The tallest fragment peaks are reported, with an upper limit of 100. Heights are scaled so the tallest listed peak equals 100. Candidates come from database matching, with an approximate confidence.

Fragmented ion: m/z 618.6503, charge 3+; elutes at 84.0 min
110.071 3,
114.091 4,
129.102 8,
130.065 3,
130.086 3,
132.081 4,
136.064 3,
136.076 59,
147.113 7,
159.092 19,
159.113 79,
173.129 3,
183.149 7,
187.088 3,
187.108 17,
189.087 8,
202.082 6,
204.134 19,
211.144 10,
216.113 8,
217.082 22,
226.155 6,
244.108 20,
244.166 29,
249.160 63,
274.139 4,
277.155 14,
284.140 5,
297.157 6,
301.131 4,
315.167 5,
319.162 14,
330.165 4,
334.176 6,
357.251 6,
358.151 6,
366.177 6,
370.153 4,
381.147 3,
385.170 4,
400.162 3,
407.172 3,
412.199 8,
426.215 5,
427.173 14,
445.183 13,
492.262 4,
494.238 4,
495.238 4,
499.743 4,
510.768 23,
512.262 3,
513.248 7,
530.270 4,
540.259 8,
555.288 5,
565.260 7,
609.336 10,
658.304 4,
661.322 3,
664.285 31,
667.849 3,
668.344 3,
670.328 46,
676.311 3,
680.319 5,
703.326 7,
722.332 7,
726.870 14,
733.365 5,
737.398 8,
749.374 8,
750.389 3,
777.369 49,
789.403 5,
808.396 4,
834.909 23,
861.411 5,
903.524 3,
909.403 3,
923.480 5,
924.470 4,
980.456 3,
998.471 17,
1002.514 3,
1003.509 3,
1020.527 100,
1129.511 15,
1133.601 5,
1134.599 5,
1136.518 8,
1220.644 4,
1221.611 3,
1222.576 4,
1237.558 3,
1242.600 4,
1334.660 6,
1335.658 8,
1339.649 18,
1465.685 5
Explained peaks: {"147.11": "y1", "244.17": "y2", "357.25": "y3", "609.34": "y5", "737.40": "y6", "923.48": "y7", "1020.53": "y8", "510.77": "y8²⁺", "1133.60": "y9", "1220.64": "y10", "667.85": "y11²⁺", "789.40": "y13²⁺", "277.16": "b2", "334.18": "b3", "129.10": "y1-H2O", "130.09": "y1-NH3", "226.16": "y2-H2O", "1002.51": "y8-H2O", "1003.51": "y8-NH3", "703.33": "b6-H2O", "249.16": "a2", "297.16": "int NSI-H2O", "315.17": "int NSI", "358.15": "int GWN", "366.18": "int HDI", "407.17": "int YGW", "412.20": "int PWQ", "445.18": "int GWNS", "494.24": "int QHDI", "664.29": "int PWQHD", "777.37": "int PWQHDI", "110.07": "immonium H", "136.08": "immonium Y", "159.09": "immonium W", "668.34": "y11²⁺+i", "1134.60": "y9+i"}
First choice: LYGWNSIPWQHDIPK
Posterior probability: 0.99
Modified residues: none | Molecular formula: C89H124N22O22 | Monoisotopic mass: 1852.9261 Da | Precursor error: +1.6 ppm | Organism: Toxoplasma gondii | Precursor neutral mass: 1852.929 Da | Stretches of unproven order: L1-Y2, H11-D12

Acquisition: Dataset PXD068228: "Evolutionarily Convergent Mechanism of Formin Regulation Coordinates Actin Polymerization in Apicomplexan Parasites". The sample is from Toxoplasma gondii ME49. Conditions of this sample: strain: ME49; extract: in-gel tryptic digest. Proteins were subjected to digestion with trypsin. What were the spectra measured on? Orbitrap Eclipse.